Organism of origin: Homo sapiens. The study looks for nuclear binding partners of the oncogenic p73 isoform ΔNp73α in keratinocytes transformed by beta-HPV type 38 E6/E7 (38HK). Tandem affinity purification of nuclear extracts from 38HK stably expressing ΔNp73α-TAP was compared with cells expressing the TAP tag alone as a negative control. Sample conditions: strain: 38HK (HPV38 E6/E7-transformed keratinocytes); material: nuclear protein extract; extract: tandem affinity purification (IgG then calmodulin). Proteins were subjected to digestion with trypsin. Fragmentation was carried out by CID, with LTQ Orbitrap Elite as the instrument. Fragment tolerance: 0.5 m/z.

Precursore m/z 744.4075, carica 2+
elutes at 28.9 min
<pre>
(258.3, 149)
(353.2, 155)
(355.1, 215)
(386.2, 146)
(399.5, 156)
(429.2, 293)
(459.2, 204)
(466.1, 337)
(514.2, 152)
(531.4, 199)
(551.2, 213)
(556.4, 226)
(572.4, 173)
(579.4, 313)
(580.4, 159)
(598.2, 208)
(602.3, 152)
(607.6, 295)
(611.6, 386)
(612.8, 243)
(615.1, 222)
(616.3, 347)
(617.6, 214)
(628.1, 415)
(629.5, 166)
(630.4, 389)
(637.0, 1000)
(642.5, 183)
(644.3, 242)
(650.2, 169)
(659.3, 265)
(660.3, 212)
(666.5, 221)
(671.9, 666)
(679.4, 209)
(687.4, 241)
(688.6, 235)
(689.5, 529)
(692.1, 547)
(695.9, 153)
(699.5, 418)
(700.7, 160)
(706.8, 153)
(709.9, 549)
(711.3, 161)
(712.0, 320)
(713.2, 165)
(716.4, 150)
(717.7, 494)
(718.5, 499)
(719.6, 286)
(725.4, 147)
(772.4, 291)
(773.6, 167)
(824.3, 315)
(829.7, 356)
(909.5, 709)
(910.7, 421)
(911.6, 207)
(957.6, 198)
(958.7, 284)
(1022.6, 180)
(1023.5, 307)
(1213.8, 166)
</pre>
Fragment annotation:
ion	m/z
y4	531.4
y5 +Q	659.3
y6 +L	772.4
y7 +H	909.5
y8 +L	1022.6
y10++ +HL	637.0
b3 +SQH	353.2
b4 +L	466.1
b5 +L	579.4
b6 +H	716.4
b7 +L	829.7
b8 +Q	957.6
b10 +QQ	1213.8
b10++	607.6
y3-NH3	386.2
a5	551.2
b5 isotope	580.4
y6 isotope	773.6
y7 isotope	910.7
Interpretation: SQHLLHLQQQQK
Match probability: 0.99
PTMs: none
Molecular formula: C64H106N22O19
Theoretical neutral mass: 1486.8005 Da
Explained intensity: 32%
Backbone bonds with an ion: 8 of 11
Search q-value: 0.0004
Protein: mRNA decay activator protein ZFP36L2 (ZFP36L2, P47974)
Protein positions: 131-142
Taxon: Homo sapiens
Observed mass: 1486.800 Da